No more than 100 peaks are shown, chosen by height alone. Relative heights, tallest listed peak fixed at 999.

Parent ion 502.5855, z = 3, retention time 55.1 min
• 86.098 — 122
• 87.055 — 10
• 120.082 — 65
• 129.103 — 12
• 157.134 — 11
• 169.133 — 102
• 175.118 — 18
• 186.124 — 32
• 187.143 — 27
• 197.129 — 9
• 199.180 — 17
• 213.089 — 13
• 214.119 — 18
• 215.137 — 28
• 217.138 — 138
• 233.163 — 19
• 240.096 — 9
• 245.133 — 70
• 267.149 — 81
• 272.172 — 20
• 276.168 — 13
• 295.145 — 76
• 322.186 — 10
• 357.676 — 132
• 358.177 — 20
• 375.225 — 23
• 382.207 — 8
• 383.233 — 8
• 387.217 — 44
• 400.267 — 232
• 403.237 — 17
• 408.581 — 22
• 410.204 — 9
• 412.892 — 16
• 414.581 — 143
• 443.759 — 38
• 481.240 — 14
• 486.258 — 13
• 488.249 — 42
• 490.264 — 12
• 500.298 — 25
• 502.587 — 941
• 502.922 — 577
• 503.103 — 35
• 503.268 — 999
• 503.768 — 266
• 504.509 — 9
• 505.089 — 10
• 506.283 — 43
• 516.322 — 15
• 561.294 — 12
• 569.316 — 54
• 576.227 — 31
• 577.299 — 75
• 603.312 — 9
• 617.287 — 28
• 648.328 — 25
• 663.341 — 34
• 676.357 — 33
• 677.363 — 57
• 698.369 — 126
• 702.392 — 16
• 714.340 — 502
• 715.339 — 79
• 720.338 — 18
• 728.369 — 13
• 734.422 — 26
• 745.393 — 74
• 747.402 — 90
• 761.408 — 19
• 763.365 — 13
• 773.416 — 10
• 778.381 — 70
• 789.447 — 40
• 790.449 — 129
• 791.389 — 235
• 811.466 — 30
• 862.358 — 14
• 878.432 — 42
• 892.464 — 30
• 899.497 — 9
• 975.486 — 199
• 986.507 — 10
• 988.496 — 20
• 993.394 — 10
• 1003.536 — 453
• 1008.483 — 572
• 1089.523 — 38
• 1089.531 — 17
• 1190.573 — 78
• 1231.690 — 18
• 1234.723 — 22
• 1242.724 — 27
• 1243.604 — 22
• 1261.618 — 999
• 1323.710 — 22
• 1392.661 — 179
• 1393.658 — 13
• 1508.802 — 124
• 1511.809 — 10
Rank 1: LMATNPSEFDPRK [high, 99%]
Monoisotopic mass: 1504.7344 Da
Mass error: +0.2 ppm
Explained intensity: 43%
Bond coverage: 8 of 12
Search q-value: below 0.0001
Measured neutral mass: 1504.735 Da
Fragment matches: 86.10 [Imm-L/I] | 87.06 [Imm-N] | 120.08 [Imm-F] | 129.10 [y1-H2O+] | 217.14 [a2+] | 245.13 [b2+] | 383.23 [y3-NH3+] | 400.27 [y3+] | 488.25 [y8++] | 502.59 [p+++] | 502.92 [p+++ isotope] | 576.23 [internal PSEFD] | 791.39 [y6+] | 878.43 [y7+] | 975.49 [y8+] | 1089.53 [y9+] | 1190.57 [y10+] | 1243.60 [y11-H2O+] | 1261.62 [y11+] | 1392.66 [y12+] | 1393.66 [y12+ isotope]

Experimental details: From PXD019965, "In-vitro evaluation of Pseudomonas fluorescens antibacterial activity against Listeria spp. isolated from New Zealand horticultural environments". Source species: Pseudomonas fluorescens. The sample: material: cells; medium: BHI broth; time: 24 h growth; extract: whole-cell lysate, tryptic digest. Digestion enzyme: trypsin. What were the spectra measured on? TripleTOF 6600.